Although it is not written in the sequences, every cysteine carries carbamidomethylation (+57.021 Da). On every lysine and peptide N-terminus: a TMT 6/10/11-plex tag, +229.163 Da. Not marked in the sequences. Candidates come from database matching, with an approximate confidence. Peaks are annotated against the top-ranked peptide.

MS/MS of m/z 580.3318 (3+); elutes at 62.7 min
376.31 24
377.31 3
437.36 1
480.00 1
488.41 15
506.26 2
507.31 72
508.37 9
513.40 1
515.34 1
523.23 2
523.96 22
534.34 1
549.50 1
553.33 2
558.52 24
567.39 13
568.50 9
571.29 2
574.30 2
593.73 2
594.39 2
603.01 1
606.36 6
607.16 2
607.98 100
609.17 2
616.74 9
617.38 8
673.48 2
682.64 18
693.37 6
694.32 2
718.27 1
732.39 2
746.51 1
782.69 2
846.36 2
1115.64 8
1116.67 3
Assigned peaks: 376.31 -> y1 +K, 507.31 -> y2 +M, 606.36 -> y3 +V, 693.37 -> y4 +S, 732.39 -> b4, 488.41 -> b6++ +NE, 523.96 -> b7++ +A, 567.39 -> b8++ +S, 616.74 -> b9++ +V, 682.64 -> b10++ +M, 1115.64 -> b8-H2O, 558.52 -> b8-H2O++, 607.98 -> b9-H2O++, 574.30 -> prec-H2O+++, 377.31 -> y1 isotope, 508.37 -> y2 isotope, 607.16 -> y3 isotope, 694.32 -> y4 isotope, 1116.67 -> b8-H2O isotope
Best candidate: IEFLNEASVMK
Certainty: secure
PTMs: only the fixed ones
Elemental formula: C73[13C]8H133N15[15N]2O22S
Precursor error: -0.3 ppm
Matched intensity: 88%
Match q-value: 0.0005
Measured neutral mass: 1737.974 Da
Order not shown by the fragments: I1-L4, N5-E6

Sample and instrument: organism=Homo sapiens. Recorded for this sample: material: cells (streptavidin-enriched proximity-labeled proteins); genotype: doxycycline-inducible AT1R-APEX overexpression; extract: biotin-streptavidin enrichment; method: TMT multiplexed labeling, Orbitrap. The digest was prepared with trypsin. Precursors were fragmented using CID. Expect fragment mass errors of up to 0.5 m/z.